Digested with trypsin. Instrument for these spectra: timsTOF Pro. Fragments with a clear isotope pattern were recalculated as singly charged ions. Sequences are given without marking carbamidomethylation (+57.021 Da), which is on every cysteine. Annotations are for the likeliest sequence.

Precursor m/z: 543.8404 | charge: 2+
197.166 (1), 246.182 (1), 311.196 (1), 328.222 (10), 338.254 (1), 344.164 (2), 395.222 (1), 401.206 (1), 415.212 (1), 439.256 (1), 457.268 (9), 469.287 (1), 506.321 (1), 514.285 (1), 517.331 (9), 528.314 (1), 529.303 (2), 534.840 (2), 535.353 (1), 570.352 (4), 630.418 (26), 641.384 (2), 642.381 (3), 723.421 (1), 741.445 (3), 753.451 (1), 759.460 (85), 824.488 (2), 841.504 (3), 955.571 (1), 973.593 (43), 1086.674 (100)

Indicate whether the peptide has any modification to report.
Yes. To be listed: hydroxyisobutyrylation on K2.

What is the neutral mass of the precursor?
1085.666 Da, which is the difference m/z − 1.00728 multiplied by 2.

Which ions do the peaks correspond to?
246.182: y2 +VK
517.331: y5 +AVT
630.418: y6 +I
759.460: y7 +E
973.593: y8 +K[hydroxyisobutyryl]
328.222: b2 +IK[hydroxyisobutyryl]
457.268: b3 +E
570.352: b4 +I
641.384: b5 +A
841.504: b7 +VT
741.445: y7-18
955.571: y8-18
311.196: b2-17
439.256: b3-18
723.421: b6-17
824.488: b7-17
534.840: precursor-18^2+
1086.674: precursor

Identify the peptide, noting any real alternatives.
IK[hydroxyisobutyryl]EIAVTVK [90%]

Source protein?
T-complex protein 1 subunit eta (Cct7, P80313), residues 136 to 144.

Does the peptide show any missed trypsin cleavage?
No.